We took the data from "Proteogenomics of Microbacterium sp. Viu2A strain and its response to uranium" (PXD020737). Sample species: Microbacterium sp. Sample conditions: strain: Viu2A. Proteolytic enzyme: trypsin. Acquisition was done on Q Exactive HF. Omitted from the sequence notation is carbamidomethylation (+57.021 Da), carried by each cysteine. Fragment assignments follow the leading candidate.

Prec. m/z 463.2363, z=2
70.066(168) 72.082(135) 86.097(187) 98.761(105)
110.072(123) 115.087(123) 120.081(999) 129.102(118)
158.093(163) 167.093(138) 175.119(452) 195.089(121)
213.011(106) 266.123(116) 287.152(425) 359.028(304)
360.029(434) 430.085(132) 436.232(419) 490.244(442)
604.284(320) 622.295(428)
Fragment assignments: 120.081 immonium F | 158.093 y1-NH3 | 175.119 y1 | 287.152 b2-NH3 | 436.232 y3 | 490.244 b4 | 604.284 b5 | 622.295 y5
Candidates, best first:
1) FRADNFR 98%
Modified residues: none
Mass error: +1.6 ppm
Bonds covered: 4 of 6
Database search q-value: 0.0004
Order taken from the database: F1-R2, A3-D4